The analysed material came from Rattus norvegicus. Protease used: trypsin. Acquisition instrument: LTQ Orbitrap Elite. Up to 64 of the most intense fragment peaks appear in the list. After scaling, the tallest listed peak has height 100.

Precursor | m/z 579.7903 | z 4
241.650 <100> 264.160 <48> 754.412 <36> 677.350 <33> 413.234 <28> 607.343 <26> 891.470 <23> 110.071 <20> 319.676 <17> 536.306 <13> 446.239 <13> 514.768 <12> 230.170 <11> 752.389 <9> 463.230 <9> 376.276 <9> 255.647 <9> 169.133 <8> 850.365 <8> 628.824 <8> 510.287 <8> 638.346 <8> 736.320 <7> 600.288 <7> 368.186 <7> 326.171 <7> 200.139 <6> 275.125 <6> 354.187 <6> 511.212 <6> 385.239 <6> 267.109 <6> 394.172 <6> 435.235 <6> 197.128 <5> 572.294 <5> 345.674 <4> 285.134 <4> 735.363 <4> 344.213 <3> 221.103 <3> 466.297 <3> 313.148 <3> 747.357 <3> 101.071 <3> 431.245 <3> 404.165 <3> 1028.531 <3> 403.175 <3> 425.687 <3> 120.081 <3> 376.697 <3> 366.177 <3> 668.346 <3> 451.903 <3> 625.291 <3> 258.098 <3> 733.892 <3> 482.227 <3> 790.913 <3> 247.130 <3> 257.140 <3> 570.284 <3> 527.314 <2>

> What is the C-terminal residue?
It is lysine (K).

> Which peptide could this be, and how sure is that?
[TMT6plex]-GGS[Phospho]PQNLPVEHHFAC[Carbamidomethyl]K[TMT6plex] [99%]

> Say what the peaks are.
- immonium Q, 101.071
- immonium H, 110.071
- immonium F, 120.081
- PV-CO internal, 169.133
- PV internal, 197.128
- intact tag, 230.170
- HH-CO internal, 247.130
- HF-CO internal, 257.140
- EH internal, 267.109
- HH internal, 275.125
- HF internal, 285.134
- PVE internal, 326.171
- b2, 344.213
- VEH internal, 366.177
- y1, 376.276
- EHH internal, 404.165
- b3-H3PO4, 413.234
- y5 2+, 446.239
- y9 3+, 451.903
- PVEH internal, 463.230
- b4-H3PO4, 510.287
- b3, 511.212
- y6 2+, 514.768
- y2, 536.306
- y7-H2O 2+, 570.284
- PVEHH internal, 600.288
- y3, 607.343
- y8 2+, 628.824
- b5-H3PO4, 638.346
- y9-H2O 2+, 668.346
- y9 2+, 677.350
- y10 2+, 733.892
- b5, 736.320
- PVEHHF internal, 747.357
- b6-H3PO4, 752.389
- y4, 754.412
- y11 2+, 790.913
- b6, 850.365
- y5, 891.470
- y6, 1028.531

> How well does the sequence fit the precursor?
The computed m/z is 579.7895; the error is therefore +1.4 ppm.

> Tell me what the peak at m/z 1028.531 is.
What appears at m/z 1028.531 is y6, namely the last 6 residues (HHFACK), charge 1+.

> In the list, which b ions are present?
b2, b3, b5 and b6.